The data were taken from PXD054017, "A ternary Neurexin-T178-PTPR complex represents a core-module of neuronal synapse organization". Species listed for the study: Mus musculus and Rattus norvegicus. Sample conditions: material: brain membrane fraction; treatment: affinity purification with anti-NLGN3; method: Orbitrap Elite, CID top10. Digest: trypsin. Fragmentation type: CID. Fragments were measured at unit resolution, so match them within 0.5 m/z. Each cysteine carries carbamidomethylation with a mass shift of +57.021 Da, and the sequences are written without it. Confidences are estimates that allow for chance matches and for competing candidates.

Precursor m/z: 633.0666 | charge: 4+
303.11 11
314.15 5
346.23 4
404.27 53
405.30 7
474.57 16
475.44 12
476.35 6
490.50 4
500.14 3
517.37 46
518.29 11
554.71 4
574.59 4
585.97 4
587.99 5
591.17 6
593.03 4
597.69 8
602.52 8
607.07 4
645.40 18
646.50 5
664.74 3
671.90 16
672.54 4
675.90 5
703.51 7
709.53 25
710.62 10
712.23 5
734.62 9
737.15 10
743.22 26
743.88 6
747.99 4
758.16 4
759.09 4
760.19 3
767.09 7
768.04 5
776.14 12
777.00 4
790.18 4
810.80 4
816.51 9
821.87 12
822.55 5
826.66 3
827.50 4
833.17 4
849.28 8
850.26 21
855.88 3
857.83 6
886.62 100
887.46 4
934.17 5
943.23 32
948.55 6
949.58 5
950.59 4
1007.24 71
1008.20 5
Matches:
- SKAEAESLYQSK[Formyl]YEELQITAGR	45%
- SKAEAESLYQS[Formyl]KYEELQITAGR	40%
Species: Homo sapiens | Observed mass: 2528.237 Da
Peak labels (best match):
  303.11 y(3) +AGR
  404.27 y(4) +T
  517.37 y(5) +I
  645.40 y(6) +Q
  776.14 y(13)²⁺
  816.51 b(8)
  821.87 b(14)²⁺
  886.62 b(15)²⁺ +E
  943.23 b(16)²⁺ +L
  1007.24 b(17)²⁺ +Q
  671.90 b(17)³⁺
  709.53 b(18)³⁺ +I
  743.22 b(19)³⁺ +T
  405.30 y(4) 13C
  518.29 y(5) 13C
  646.50 y(6) 13C